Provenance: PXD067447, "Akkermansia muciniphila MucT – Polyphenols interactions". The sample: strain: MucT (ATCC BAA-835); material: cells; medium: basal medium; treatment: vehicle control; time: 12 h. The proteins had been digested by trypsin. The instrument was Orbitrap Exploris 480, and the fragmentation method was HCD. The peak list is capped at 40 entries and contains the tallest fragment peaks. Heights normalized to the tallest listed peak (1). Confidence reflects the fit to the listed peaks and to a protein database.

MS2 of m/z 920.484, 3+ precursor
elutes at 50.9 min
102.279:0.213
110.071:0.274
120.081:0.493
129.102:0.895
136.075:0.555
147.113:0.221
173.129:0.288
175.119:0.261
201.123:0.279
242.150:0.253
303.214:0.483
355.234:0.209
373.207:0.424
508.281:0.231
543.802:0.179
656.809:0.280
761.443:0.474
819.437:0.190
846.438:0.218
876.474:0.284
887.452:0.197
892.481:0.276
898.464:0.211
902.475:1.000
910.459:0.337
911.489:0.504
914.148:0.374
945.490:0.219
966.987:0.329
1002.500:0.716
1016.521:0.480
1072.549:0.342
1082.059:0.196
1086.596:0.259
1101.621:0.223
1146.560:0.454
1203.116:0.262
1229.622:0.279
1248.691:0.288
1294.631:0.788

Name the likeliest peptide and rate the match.
LGALLEMVHLASLVHDDVIDEADKR 0.99

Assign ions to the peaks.
imm. H = 110.071; y(1) = 175.119; b(3) = 242.150; y(2) = 303.214; b(4) = 355.234; y(11)^2 = 656.809; y(7) = 846.438; y(16)^2 = 898.464; y(8) = 945.490; y(17)^2 = 966.987; y(18)^2 = 1016.521; y(19)^2 = 1082.059; y(20)^2 = 1146.560; y(21)^2 = 1203.116